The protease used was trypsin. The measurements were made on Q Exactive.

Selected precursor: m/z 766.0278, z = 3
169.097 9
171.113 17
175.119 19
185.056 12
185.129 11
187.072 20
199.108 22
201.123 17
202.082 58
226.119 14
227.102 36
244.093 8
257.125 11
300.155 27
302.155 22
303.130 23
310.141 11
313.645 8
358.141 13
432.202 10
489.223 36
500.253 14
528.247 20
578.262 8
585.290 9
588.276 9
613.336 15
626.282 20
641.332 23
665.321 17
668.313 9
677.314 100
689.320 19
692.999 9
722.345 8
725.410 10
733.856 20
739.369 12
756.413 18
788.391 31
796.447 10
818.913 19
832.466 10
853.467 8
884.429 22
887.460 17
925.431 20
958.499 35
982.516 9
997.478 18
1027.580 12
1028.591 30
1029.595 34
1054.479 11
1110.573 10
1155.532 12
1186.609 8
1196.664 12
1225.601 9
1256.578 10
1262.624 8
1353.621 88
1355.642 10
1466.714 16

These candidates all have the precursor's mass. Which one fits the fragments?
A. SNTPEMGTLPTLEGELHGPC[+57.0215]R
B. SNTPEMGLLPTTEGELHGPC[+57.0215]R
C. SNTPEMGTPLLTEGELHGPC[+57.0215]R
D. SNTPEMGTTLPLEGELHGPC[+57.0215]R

Candidate B: SNTPEMGLLPTTEGELHGPC[+57.0215]R.

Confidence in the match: 0.99
Fragment annotation: {"GL internal": 171.113, "y1": 175.119, "b2-NH3": 185.056, "EG internal": 187.072, "TP internal": 199.108, "b2": 202.082, "PE internal": 227.102, "PTT internal": 300.155, "MGL internal": 302.155, "b3": 303.130, "y5^2": 313.645, "PEM internal": 358.141, "y3": 432.202, "y4": 489.223, "PEMGL internal": 528.247, "y10^2": 578.262, "y5": 626.282, "PEMGLL internal": 641.332, "y18^3": 665.321, "y12-H2O^2": 668.313, "y12^2": 677.314, "y6-NH3": 722.345, "y13^2": 733.856, "y6": 739.369, "y15^2": 818.913, "y16^2": 884.429, "y8": 925.431, "y18^2": 997.478, "y9": 1054.479, "y10": 1155.532, "y11": 1256.578, "y12": 1353.621, "y13": 1466.714}